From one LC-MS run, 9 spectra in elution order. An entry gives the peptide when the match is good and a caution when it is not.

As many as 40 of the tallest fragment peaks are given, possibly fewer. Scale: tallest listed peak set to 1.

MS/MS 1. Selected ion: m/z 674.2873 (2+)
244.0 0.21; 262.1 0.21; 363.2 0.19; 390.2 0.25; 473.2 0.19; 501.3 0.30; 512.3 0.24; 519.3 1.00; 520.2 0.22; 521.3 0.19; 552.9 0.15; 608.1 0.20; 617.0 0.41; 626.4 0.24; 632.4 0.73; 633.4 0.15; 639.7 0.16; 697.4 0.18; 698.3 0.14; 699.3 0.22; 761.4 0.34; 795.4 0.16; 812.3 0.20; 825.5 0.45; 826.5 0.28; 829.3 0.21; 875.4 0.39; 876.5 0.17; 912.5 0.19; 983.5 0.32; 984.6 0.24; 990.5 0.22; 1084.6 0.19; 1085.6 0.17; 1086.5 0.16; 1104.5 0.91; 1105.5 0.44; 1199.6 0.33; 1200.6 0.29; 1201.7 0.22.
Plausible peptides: {"N[Deamidated]QNDNEIEQDK": "85%", "NQ[Deamidated]NDNEIEQDK": "10%"}
Interpreted peaks (first sequence):
244.0 0.21 (b2); 262.1 0.21 (y2); 363.2 0.19 (n/a); 390.2 0.25 (y3); 473.2 0.19 (b4); 501.3 0.30 (y4-18); 512.3 0.24 (n/a); 519.3 1.00 (y4); 520.2 0.22 (y4 isotope); 521.3 0.19 (n/a); 552.9 0.15 (y9^2); 608.1 0.20 (n/a); 617.0 0.41 (y10^2); 626.4 0.24 (n/a); 632.4 0.73 (y5); 633.4 0.15 (y5 isotope); 639.7 0.16 (n/a); 697.4 0.18 (n/a); 698.3 0.14 (n/a); 699.3 0.22 (b6-17); 761.4 0.34 (y6); 795.4 0.16 (n/a); 812.3 0.20 (b7-17); 825.5 0.45 (n/a); 826.5 0.28 (n/a); 829.3 0.21 (b7); 875.4 0.39 (y7); 876.5 0.17 (y7 isotope); 912.5 0.19 (n/a); 983.5 0.32 (n/a); 984.6 0.24 (n/a); 990.5 0.22 (y8); 1084.6 0.19 (n/a); 1085.6 0.17 (n/a); 1086.5 0.16 (n/a); 1104.5 0.91 (y9); 1105.5 0.44 (y9 isotope); 1199.6 0.33 (n/a); 1200.6 0.29 (n/a); 1201.7 0.22 (n/a).

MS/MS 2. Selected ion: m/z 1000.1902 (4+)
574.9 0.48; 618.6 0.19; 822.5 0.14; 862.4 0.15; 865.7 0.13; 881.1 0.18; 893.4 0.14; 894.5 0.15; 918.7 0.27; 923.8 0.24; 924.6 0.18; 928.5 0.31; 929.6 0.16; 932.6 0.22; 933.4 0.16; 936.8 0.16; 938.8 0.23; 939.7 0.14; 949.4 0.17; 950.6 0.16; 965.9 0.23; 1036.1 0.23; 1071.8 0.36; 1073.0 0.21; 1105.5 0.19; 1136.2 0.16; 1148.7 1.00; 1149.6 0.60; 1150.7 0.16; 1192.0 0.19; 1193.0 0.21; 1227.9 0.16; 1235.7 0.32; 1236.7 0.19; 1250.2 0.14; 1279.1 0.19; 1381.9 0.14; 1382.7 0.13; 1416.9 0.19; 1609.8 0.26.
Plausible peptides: {"TTTTNSNTQSSSTSTNNQSSN[Deamidated]GSQQM[Oxidation]ASPQTESSLSTAK": "60%"}
Interpreted peaks:
574.9 0.48 (y11^2); 618.6 0.19 (y12^2); 822.5 0.14 (y8); 862.4 0.15 (n/a); 865.7 0.13 (n/a); 881.1 0.18 (n/a); 893.4 0.14 (n/a); 894.5 0.15 (n/a); 918.7 0.27 (n/a); 923.8 0.24 (y9); 924.6 0.18 (y9 isotope); 928.5 0.31 (b18^2); 929.6 0.16 (n/a); 932.6 0.22 (n/a); 933.4 0.16 (n/a); 936.8 0.16 (n/a); 938.8 0.23 (n/a); 939.7 0.14 (n/a); 949.4 0.17 (b9); 950.6 0.16 (n/a); 965.9 0.23 (n/a); 1036.1 0.23 (n/a); 1071.8 0.36 (y21^2); 1073.0 0.21 (n/a); 1105.5 0.19 (b11-18); 1136.2 0.16 (y22^2 or b23-18^2); 1148.7 1.00 (y11); 1149.6 0.60 (y11 isotope); 1150.7 0.16 (n/a); 1192.0 0.19 (n/a); 1193.0 0.21 (y23^2); 1227.9 0.16 (n/a); 1235.7 0.32 (y12); 1236.7 0.19 (y12 isotope); 1250.2 0.14 (y24^2); 1279.1 0.19 (n/a); 1381.9 0.14 (n/a); 1382.7 0.13 (n/a); 1416.9 0.19 (n/a); 1609.8 0.26 (n/a).

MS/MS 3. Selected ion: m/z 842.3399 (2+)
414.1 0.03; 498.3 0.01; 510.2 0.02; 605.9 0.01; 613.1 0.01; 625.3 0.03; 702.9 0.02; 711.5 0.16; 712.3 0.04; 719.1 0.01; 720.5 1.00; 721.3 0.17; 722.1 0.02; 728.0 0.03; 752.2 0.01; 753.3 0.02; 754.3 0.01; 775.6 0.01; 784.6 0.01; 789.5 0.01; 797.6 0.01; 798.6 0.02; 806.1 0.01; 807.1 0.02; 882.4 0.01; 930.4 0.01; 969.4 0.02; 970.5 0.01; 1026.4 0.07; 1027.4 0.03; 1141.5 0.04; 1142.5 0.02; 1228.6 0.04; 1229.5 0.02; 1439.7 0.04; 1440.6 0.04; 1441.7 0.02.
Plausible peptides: {"NEPNSN[Deamidated]GSEQDSFEK picked at isotope +1": "85%"}
Interpreted peaks:
414.1 0.03 (n/a); 498.3 0.01 (n/a); 510.2 0.02 (y4); 605.9 0.01 (n/a); 613.1 0.01 (n/a); 625.3 0.03 (y5); 702.9 0.02 (n/a); 711.5 0.16 (y13-18^2); 712.3 0.04 (n/a); 719.1 0.01 (n/a); 720.5 1.00 (y13^2); 721.3 0.17 (n/a); 722.1 0.02 (n/a); 728.0 0.03 (n/a); 752.2 0.01 (n/a); 753.3 0.02 (y6); 754.3 0.01 (n/a); 775.6 0.01 (n/a); 784.6 0.01 (n/a); 789.5 0.01 (n/a); 797.6 0.01 (n/a); 798.6 0.02 (n/a); 806.1 0.01 (n/a); 807.1 0.02 (n/a); 882.4 0.01 (n/a); 930.4 0.01 (b9); 969.4 0.02 (n/a); 970.5 0.01 (n/a); 1026.4 0.07 (y9); 1027.4 0.03 (y9 isotope); 1141.5 0.04 (y10); 1142.5 0.02 (y10 isotope); 1228.6 0.04 (y11); 1229.5 0.02 (y11 isotope); 1439.7 0.04 (y13); 1440.6 0.04 (y13 isotope); 1441.7 0.02 (n/a).

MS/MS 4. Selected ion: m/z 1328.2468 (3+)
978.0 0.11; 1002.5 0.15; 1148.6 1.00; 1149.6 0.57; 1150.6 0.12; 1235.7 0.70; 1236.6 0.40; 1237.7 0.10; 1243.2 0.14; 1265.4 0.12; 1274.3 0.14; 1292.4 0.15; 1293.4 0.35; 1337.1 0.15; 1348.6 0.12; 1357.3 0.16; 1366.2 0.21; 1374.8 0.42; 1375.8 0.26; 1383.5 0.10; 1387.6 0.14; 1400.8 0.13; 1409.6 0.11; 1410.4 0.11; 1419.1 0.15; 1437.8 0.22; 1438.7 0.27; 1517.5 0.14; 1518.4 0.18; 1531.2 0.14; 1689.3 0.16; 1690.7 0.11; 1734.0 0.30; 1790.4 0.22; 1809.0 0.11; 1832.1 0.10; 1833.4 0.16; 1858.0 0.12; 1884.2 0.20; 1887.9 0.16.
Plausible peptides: {"TTTTNSNTQSSSTSTNN[Deamidated]QSSN[Deamidated]GSQQMASPQTESSLSTAK": "5%", "TTTTN[Deamidated]SNTQSSSTSTNNQSSN[Deamidated]GSQQMASPQTESSLSTAK": "5%", "TTTTNSNTQSSSTSTN[Deamidated]NQSSN[Deamidated]GSQQMASPQTESSLSTAK": "5%", "TTTTNSN[Deamidated]TQSSSTSTNNQSSN[Deamidated]GSQQMASPQTESSLSTAK": "5%"}
Interpreted peaks (first sequence):
978.0 0.11 (n/a); 1002.5 0.15 (n/a); 1148.6 1.00 (y11); 1149.6 0.57 (y11 isotope); 1150.6 0.12 (n/a); 1235.7 0.70 (y12); 1236.6 0.40 (y12 isotope); 1237.7 0.10 (n/a); 1243.2 0.14 (n/a); 1265.4 0.12 (n/a); 1274.3 0.14 (n/a); 1292.4 0.15 (n/a); 1293.4 0.35 (y25^2); 1337.1 0.15 (y26^2); 1348.6 0.12 (n/a); 1357.3 0.16 (n/a); 1366.2 0.21 (n/a); 1374.8 0.42 (b27^2); 1375.8 0.26 (n/a); 1383.5 0.10 (n/a); 1387.6 0.14 (y27^2); 1400.8 0.13 (n/a); 1409.6 0.11 (n/a); 1410.4 0.11 (n/a); 1419.1 0.15 (n/a); 1437.8 0.22 (y14); 1438.7 0.27 (n/a); 1517.5 0.14 (n/a); 1518.4 0.18 (n/a); 1531.2 0.14 (n/a); 1689.3 0.16 (y33^2 or b33^2); 1690.7 0.11 (n/a); 1734.0 0.30 (n/a); 1790.4 0.22 (n/a); 1809.0 0.11 (n/a); 1832.1 0.10 (n/a); 1833.4 0.16 (n/a); 1858.0 0.12 (n/a); 1884.2 0.20 (n/a); 1887.9 0.16 (n/a).

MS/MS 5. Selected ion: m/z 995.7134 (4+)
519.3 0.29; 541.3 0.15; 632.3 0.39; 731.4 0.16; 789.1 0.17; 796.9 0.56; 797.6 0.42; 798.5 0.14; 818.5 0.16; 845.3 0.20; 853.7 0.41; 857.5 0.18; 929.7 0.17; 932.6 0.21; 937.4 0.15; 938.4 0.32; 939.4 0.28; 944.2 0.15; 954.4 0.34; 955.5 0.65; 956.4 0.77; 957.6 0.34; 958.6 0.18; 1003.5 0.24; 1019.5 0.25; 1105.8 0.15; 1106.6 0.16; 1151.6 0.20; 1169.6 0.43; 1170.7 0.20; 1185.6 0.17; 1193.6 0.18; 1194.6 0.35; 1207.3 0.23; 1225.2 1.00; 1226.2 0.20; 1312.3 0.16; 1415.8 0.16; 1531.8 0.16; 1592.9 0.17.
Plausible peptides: {"GQSQSQQTQPVSTSSPQTSQN[Deamidated]SLPNSTSSSNSVLENEK": "65%", "GQSQSQQTQPVSTSSPQTSQ[Deamidated]NSLPNSTSSSNSVLENEK": "10%", "GQSQSQQTQPVSTSSPQ[Deamidated]TSQNSLPNSTSSSNSVLENEK": "5%"}
Interpreted peaks (first sequence):
519.3 0.29 (y4); 541.3 0.15 (n/a); 632.3 0.39 (y5); 731.4 0.16 (y6); 789.1 0.17 (n/a); 796.9 0.56 (y15^2); 797.6 0.42 (n/a); 798.5 0.14 (n/a); 818.5 0.16 (y7); 845.3 0.20 (b8); 853.7 0.41 (y16^2); 857.5 0.18 (n/a); 929.7 0.17 (b18^2); 932.6 0.21 (y8); 937.4 0.15 (n/a); 938.4 0.32 (n/a); 939.4 0.28 (n/a); 944.2 0.15 (n/a); 954.4 0.34 (y18^2); 955.5 0.65 (b9-18); 956.4 0.77 (b9-17); 957.6 0.34 (b9-17 isotope); 958.6 0.18 (n/a); 1003.5 0.24 (n/a); 1019.5 0.25 (y9); 1105.8 0.15 (n/a); 1106.6 0.16 (y10); 1151.6 0.20 (b11-18); 1169.6 0.43 (b11); 1170.7 0.20 (b11 isotope); 1185.6 0.17 (b23-18^2); 1193.6 0.18 (y11); 1194.6 0.35 (b23^2); 1207.3 0.23 (n/a); 1225.2 1.00 (y23^2); 1226.2 0.20 (n/a); 1312.3 0.16 (y25^2); 1415.8 0.16 (n/a); 1531.8 0.16 (b15); 1592.9 0.17 (y15).

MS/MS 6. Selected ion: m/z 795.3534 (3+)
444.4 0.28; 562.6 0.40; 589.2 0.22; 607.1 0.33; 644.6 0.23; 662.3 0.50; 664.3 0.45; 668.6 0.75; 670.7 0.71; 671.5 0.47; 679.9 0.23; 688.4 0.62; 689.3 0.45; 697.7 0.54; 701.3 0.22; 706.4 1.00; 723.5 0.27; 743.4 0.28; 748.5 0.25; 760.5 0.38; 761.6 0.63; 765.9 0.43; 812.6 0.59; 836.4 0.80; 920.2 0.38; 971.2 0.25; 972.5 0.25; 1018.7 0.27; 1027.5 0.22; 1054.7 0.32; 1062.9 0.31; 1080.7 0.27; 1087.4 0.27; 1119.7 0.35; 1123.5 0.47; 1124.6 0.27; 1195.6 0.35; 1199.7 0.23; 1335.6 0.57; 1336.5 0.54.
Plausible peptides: {"NTTNNTN[Deamidated]TQAQDDEGDGYLALK": "35%", "N[Deamidated]TTNNTNTQAQDDEGDGYLALK": "20%", "NTTNN[Deamidated]TNTQAQDDEGDGYLALK": "10%", "NTTN[Deamidated]NTNTQAQDDEGDGYLALK": "10%"}
Interpreted peaks (first sequence):
444.4 0.28 (y4); 562.6 0.40 (n/a); 589.2 0.22 (y11-18^2 or y5-18); 607.1 0.33 (y5); 644.6 0.23 (n/a); 662.3 0.50 (y12^2); 664.3 0.45 (y6); 668.6 0.75 (n/a); 670.7 0.71 (n/a); 671.5 0.47 (n/a); 679.9 0.23 (n/a); 688.4 0.62 (n/a); 689.3 0.45 (n/a); 697.7 0.54 (y13^2); 701.3 0.22 (b13-18^2); 706.4 1.00 (n/a); 723.5 0.27 (n/a); 743.4 0.28 (b7-18); 748.5 0.25 (n/a); 760.5 0.38 (n/a); 761.6 0.63 (n/a); 765.9 0.43 (b14-18^2); 812.6 0.59 (y15^2); 836.4 0.80 (y8); 920.2 0.38 (y17^2); 971.2 0.25 (b18^2); 972.5 0.25 (b9-18); 1018.7 0.27 (b19-18^2); 1027.5 0.22 (b19^2); 1054.7 0.32 (n/a); 1062.9 0.31 (b20^2); 1080.7 0.27 (y10); 1087.4 0.27 (n/a); 1119.7 0.35 (b21^2); 1123.5 0.47 (n/a); 1124.6 0.27 (n/a); 1195.6 0.35 (y11); 1199.7 0.23 (n/a); 1335.6 0.57 (n/a); 1336.5 0.54 (n/a).

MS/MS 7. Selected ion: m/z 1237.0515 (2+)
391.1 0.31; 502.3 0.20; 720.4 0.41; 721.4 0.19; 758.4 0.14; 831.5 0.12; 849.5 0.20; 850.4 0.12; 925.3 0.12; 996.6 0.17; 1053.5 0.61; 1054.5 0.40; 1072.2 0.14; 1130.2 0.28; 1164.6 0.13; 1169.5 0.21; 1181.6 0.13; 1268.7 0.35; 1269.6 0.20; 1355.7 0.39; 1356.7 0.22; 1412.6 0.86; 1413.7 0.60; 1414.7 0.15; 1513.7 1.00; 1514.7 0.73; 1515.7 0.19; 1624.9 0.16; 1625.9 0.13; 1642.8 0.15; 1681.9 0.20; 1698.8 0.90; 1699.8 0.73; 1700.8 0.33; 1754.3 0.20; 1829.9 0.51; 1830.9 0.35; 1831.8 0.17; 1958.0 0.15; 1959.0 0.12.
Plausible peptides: {"TNN[Deamidated]GQQMGQTGSSQGFESLEPFK": "60%", "TN[Deamidated]NGQQMGQTGSSQGFESLEPFK": "15%", "TNNGQQMGQ[Deamidated]TGSSQGFESLEPFK": "10%"}
Interpreted peaks (first sequence):
391.1 0.31 (y3); 502.3 0.20 (y4-18); 720.4 0.41 (y6); 721.4 0.19 (y6 isotope); 758.4 0.14 (b7-17); 831.5 0.12 (n/a); 849.5 0.20 (y7); 850.4 0.12 (y7 isotope); 925.3 0.12 (n/a); 996.6 0.17 (y8); 1053.5 0.61 (y9); 1054.5 0.40 (y9 isotope); 1072.2 0.14 (y20^2); 1130.2 0.28 (n/a); 1164.6 0.13 (y10-17); 1169.5 0.21 (n/a); 1181.6 0.13 (y10); 1268.7 0.35 (y11); 1269.6 0.20 (y11 isotope); 1355.7 0.39 (y12); 1356.7 0.22 (y12 isotope); 1412.6 0.86 (y13); 1413.7 0.60 (y13 isotope); 1414.7 0.15 (n/a); 1513.7 1.00 (y14); 1514.7 0.73 (y14 isotope); 1515.7 0.19 (n/a); 1624.9 0.16 (n/a); 1625.9 0.13 (n/a); 1642.8 0.15 (n/a); 1681.9 0.20 (n/a); 1698.8 0.90 (y16); 1699.8 0.73 (y16 isotope); 1700.8 0.33 (n/a); 1754.3 0.20 (n/a); 1829.9 0.51 (y17); 1830.9 0.35 (y17 isotope); 1831.8 0.17 (n/a); 1958.0 0.15 (y18); 1959.0 0.12 (y18 isotope).

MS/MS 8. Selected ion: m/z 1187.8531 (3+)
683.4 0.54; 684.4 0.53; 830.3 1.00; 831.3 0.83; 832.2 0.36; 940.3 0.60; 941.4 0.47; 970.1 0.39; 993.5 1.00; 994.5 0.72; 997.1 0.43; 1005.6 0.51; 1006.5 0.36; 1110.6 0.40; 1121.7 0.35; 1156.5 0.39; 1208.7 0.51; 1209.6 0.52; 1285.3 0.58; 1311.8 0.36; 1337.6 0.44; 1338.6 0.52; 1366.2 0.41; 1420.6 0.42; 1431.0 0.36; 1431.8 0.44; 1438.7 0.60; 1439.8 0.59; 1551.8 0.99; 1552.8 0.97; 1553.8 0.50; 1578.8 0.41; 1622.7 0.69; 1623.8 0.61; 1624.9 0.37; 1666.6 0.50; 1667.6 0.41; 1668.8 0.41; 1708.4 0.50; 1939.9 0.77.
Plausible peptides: {"SHM[Oxidation]PQETISFYTIAGSQDDNNSQYFYNGAMK picked at isotope +1": "70%", "SHM[Oxidation]PQETISFYTIAGSQDDNNSQYFYN[Deamidated]GAMK": "10%"}
Interpreted peaks (first sequence):
683.4 0.54 (y6); 684.4 0.53 (n/a); 830.3 1.00 (y7); 831.3 0.83 (n/a); 832.2 0.36 (n/a); 940.3 0.60 (b8); 941.4 0.47 (b8 isotope); 970.1 0.39 (y17^2); 993.5 1.00 (y8); 994.5 0.72 (y8 isotope); 997.1 0.43 (n/a); 1005.6 0.51 (y18^2 or b18^2); 1006.5 0.36 (n/a); 1110.6 0.40 (n/a); 1121.7 0.35 (y9); 1156.5 0.39 (b10-18); 1208.7 0.51 (y10); 1209.6 0.52 (n/a); 1285.3 0.58 (n/a); 1311.8 0.36 (n/a); 1337.6 0.44 (b11); 1338.6 0.52 (n/a); 1366.2 0.41 (b24^2); 1420.6 0.42 (n/a); 1431.0 0.36 (n/a); 1431.8 0.44 (n/a); 1438.7 0.60 (b12); 1439.8 0.59 (n/a); 1551.8 0.99 (y13 or b13); 1552.8 0.97 (n/a); 1553.8 0.50 (n/a); 1578.8 0.41 (n/a); 1622.7 0.69 (b14); 1623.8 0.61 (b14 isotope); 1624.9 0.37 (n/a); 1666.6 0.50 (y14); 1667.6 0.41 (y14 isotope); 1668.8 0.41 (n/a); 1708.4 0.50 (n/a); 1939.9 0.77 (n/a).

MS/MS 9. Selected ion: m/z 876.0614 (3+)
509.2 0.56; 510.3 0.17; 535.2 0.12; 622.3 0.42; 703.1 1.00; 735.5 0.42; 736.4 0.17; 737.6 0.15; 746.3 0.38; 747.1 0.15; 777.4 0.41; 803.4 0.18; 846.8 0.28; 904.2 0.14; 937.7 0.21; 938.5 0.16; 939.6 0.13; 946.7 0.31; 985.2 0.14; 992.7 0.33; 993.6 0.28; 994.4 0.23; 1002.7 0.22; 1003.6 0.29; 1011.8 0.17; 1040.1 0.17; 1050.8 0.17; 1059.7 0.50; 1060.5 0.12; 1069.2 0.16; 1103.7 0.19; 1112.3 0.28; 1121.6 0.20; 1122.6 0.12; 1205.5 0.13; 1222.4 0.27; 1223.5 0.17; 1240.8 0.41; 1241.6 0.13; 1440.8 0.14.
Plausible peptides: {"N[Deamidated]SSNSGGSQNSNSPWEQEIISQFK": "40%", "NSSNSGGSQN[Deamidated]SNSPWEQEIISQFK": "20%", "NSSN[Deamidated]SGGSQNSNSPWEQEIISQFK": "10%", "NSSNSGGSQNSN[Deamidated]SPWEQEIISQFK": "10%"}
Interpreted peaks (first sequence):
509.2 0.56 (y4); 510.3 0.17 (y4 isotope); 535.2 0.12 (n/a); 622.3 0.42 (y5); 703.1 1.00 (y11^2); 735.5 0.42 (y6); 736.4 0.17 (y6 isotope); 737.6 0.15 (n/a); 746.3 0.38 (y12^2); 747.1 0.15 (n/a); 777.4 0.41 (n/a); 803.4 0.18 (y13^2); 846.8 0.28 (y14^2); 904.2 0.14 (y15^2); 937.7 0.21 (n/a); 938.5 0.16 (n/a); 939.6 0.13 (n/a); 946.7 0.31 (b18^2); 985.2 0.14 (n/a); 992.7 0.33 (y8); 993.6 0.28 (n/a); 994.4 0.23 (n/a); 1002.7 0.22 (n/a); 1003.6 0.29 (n/a); 1011.8 0.17 (y17^2); 1040.1 0.17 (y18^2); 1050.8 0.17 (n/a); 1059.7 0.50 (b20^2); 1060.5 0.12 (n/a); 1069.2 0.16 (n/a); 1103.7 0.19 (n/a); 1112.3 0.28 (y20^2); 1121.6 0.20 (y9); 1122.6 0.12 (y9 isotope); 1205.5 0.13 (b13-17); 1222.4 0.27 (b13); 1223.5 0.17 (b13 isotope); 1240.8 0.41 (b23^2); 1241.6 0.13 (n/a); 1440.8 0.14 (n/a).

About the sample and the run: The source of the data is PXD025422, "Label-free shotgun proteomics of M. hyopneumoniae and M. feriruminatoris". The study's record names Mesomycoplasma hyopneumoniae 232 and Mycoplasma feriruminatoris. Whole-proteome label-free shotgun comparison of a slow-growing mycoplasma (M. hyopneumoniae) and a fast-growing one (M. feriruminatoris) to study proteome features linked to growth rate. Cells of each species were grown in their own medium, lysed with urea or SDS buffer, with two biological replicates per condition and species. Experimental condition: strain: 232; material: cells; medium: Hayflick medium without glucose with 0.5% sodium pyruvate; time: 48 h growth. Proteins were proteolysed with trypsin. Acquisition details: instrument LTQ Orbitrap Velos, fragmentation CID. Fragment masses are of low resolution, good to about 0.5 m/z.